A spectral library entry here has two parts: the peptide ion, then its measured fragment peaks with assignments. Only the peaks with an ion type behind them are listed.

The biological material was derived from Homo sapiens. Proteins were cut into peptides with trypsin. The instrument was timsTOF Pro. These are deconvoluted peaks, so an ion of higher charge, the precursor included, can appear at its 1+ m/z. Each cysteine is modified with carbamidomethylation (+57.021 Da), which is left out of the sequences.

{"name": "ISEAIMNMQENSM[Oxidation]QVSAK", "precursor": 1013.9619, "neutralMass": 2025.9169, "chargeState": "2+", "mass_to_charge": [305.181, 373.208, 383.197, 401.201, 404.255, 486.289, 514.281, 627.308, 645.322, 757.330, 766.376, 805.353, 880.419, 1018.478, 1137.512, 1268.554, 1348.568, 1382.622, 1513.661], "rel": [20, 31, 13, 100, 16, 21, 55, 13, 11, 12, 43, 14, 15, 23, 34, 10, 14, 20, 15], "label": ["y3+", "a4+", "b4-H2O+", "b4+", "y4+", "a5+", "b5+", "b6-H2O+", "b6+", "y13++", "y7+", "y14-NH3++", "y8+", "b9+", "y10+", "y11+", "b12+", "y12+", "y13+"]}
Certainty: very strong, 99%